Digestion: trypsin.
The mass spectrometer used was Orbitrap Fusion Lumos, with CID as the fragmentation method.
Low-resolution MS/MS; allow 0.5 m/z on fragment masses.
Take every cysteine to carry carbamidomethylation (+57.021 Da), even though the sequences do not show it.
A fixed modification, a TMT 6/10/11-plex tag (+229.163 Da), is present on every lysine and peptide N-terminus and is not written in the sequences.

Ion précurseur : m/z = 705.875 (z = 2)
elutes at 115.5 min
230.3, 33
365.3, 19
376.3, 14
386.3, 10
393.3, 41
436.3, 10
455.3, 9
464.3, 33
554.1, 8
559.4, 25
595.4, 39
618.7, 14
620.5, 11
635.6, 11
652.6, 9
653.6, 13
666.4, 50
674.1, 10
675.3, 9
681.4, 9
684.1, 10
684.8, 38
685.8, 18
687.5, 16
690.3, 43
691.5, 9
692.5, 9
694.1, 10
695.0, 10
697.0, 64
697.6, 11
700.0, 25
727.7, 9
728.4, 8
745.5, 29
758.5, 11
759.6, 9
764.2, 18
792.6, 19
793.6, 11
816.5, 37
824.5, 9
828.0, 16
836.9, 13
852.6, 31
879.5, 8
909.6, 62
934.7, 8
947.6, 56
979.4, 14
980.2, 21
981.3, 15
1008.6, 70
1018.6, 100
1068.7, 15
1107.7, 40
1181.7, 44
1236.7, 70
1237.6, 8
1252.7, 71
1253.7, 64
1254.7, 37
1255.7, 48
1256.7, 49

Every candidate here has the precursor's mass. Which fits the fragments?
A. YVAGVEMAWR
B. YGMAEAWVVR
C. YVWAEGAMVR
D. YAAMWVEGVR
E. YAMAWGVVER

E, namely YAMAWGVVER. Matching b and y ions: 6 for A, 7 for B, 3 for C, 9 for D and 14 for E.

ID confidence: confident, 99%
Annotated peaks:
1018.6 y9
1236.7 b9
1008.6 b7
697.0 prec-H2O++
909.6 b6
947.6 y8
666.4 b4
393.3 b1
1107.7 b8
595.4 b3
816.5 y7
464.3 b2
852.6 b5
745.5 y6
559.4 y5
365.3 a1
436.3 a2
386.3 y3-NH3
824.5 a5
1237.6 b9 isotope